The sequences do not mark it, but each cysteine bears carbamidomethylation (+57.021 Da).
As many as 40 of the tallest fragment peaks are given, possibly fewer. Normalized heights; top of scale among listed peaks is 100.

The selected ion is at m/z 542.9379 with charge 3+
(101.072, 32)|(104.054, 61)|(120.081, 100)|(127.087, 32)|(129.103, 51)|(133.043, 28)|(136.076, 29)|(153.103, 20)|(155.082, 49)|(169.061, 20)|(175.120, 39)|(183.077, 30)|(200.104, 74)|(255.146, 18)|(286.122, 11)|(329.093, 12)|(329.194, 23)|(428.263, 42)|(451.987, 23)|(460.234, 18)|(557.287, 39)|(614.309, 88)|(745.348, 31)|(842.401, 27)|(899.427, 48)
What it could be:
1. AQLGVMQGPMGPMGPR [0.99]
Modifications: none; Chemical formula: C68H115N21O19S3; Share of listed intensity explained: 66%; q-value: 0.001; Source protein: Collagen alpha-1(II) chain (COL2A1, P02458); Location: 194-209
What each peak is:
  101.072 Q immonium
  104.054 M immonium
  127.087 GP-CO internal
  155.082 GP internal
  175.120 y1
  183.077 b2-NH3
  200.104 b2
  255.146 y2-NH3
  286.122 GPM internal
  329.194 y3
  460.234 y4
  557.287 y5
  614.309 y6
  745.348 y7
  842.401 y8
  899.427 y9

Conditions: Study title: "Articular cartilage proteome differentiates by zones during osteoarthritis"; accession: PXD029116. The sample comes from Homo sapiens. Sample conditions: material: articular cartilage; extract: deep zone. Enzymatic digestion was performed using trypsin. Recorded on Q Exactive.